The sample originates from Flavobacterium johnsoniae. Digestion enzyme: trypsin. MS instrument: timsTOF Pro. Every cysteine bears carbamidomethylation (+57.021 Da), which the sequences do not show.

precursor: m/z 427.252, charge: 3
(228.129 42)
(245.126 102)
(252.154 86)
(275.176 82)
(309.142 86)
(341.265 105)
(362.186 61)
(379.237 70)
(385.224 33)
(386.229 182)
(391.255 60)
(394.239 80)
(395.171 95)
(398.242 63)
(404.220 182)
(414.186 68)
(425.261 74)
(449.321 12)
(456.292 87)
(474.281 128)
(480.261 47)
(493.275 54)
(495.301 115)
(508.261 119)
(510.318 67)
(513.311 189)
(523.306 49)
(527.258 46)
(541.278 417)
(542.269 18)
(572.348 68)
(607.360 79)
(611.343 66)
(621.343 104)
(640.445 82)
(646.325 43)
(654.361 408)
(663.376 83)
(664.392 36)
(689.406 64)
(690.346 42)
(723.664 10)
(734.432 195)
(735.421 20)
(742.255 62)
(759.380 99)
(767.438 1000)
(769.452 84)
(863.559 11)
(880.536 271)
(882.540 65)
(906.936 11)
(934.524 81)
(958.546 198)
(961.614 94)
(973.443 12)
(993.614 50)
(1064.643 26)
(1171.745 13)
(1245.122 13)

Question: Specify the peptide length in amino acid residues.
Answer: Its length is 13 residues.

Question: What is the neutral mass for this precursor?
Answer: 1278.734 Da, calculated as (m/z − 1.00728) × 3.

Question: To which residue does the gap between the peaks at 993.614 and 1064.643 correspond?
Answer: Here the gap is 71.029, a match for alanine (A) with its residue mass of 71.037.

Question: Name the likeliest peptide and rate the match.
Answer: AGSAIILLHEGAK, 99%

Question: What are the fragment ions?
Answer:
275.18  y3
395.17  internal-HEGA
404.22  y4
495.30  b6-H2O
513.31  b6
541.28  y5
654.36  y6
767.44  y7
880.54  y8
993.61  y9
1064.64  y10

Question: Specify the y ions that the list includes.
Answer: y3, y4, y5, y6, y7, y8, y9 and y10.

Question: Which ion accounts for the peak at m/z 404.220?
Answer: m/z 404.220 is due to y4, that is, the last 4 residues (EGAK), charge 1+.

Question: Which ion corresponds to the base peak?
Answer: The ion observed at m/z 767.438 is y7. It represents the last 7 residues (LLHEGAK), charge 1+.

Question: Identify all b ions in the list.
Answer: b6.